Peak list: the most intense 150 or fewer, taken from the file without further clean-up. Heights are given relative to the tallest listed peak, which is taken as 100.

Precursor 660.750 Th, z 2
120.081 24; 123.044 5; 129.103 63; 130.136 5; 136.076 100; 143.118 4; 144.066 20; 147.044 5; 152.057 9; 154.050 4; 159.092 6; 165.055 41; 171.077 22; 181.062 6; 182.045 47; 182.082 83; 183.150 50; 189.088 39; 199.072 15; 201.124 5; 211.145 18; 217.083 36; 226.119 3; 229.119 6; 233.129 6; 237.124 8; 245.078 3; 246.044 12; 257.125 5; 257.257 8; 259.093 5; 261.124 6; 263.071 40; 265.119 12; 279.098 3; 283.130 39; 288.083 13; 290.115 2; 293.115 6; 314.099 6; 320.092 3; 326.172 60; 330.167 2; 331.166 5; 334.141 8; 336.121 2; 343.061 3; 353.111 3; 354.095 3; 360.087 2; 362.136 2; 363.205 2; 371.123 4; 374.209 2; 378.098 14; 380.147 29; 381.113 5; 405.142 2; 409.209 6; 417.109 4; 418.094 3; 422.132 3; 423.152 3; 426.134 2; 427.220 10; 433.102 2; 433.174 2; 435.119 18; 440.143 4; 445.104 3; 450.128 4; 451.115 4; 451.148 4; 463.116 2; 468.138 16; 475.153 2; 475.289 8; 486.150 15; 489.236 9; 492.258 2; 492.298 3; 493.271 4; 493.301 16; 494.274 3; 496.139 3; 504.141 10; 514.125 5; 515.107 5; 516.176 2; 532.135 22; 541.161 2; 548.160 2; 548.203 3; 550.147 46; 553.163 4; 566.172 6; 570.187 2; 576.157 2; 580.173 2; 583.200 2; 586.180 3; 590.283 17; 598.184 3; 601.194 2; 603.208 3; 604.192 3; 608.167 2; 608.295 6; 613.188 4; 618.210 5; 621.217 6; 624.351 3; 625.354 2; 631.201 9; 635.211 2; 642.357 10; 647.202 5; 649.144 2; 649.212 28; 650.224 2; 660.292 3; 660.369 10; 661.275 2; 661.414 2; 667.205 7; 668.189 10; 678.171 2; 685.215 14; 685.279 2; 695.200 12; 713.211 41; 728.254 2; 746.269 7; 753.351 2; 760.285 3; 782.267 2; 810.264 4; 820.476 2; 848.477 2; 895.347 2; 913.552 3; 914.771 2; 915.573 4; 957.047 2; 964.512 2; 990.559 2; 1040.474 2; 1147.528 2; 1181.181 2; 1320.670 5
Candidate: DM[Oxidation]DGDYPIDTY
P(correct): 0.99
PTMs: oxidation on M2
Molecular formula: C56H77N11O24S
Bond coverage: 8 of 10
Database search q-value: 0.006
Source protein: Junction plakoglobin (JUP, P14923)
Taxon: Homo sapiens
Observed mass: 1319.485 Da
Fragment assignments: 182.08 -> y(1)+, 283.13 -> y(2)+, 608.30 -> y(5)+, 263.07 -> b(2)+, 378.10 -> b(3)+, 435.12 -> b(4)+, 550.15 -> b(5)+, 713.21 -> b(6)+, 810.26 -> b(7)+, 265.12 -> y(2)-H2O+, 380.15 -> y(3)-H2O+, 590.28 -> y(5)-H2O+, 753.35 -> y(6)-H2O+, 199.07 -> b(2)-CH4SO+, 314.10 -> b(3)-CH4SO+, 360.09 -> b(3)-H2O+, 371.12 -> b(4)-CH4SO+, 417.11 -> b(4)-H2O+, 486.15 -> b(5)-CH4SO+, 532.14 -> b(5)-H2O+, 649.21 -> b(6)-CH4SO+, 695.20 -> b(6)-H2O+, 746.27 -> b(7)-CH4SO+, 685.22 -> a(6)+, 782.27 -> a(7)+, 288.08 -> internal-DGD, 320.09 -> internal-M[Oxidation]DG, 326.17 -> internal-PID, 330.17 -> internal-IDT, 336.12 -> internal-GDY, 374.21 -> internal-YPI, 427.22 -> internal-PIDT, 433.17 -> internal-GDYP, 451.15 -> internal-DGDY, 489.24 -> internal-DYPI, 136.08 -> imm Y

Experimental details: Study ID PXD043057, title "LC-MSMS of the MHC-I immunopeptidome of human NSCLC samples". Taxon: Homo sapiens. The sample: material: lung tumor tissue; clinical group: non-small cell lung carcinoma; extract: MHC class I immunoprecipitation (W6/32), eluted peptides. There was no protease digestion in this experiment. Spectra were acquired on orbitrap.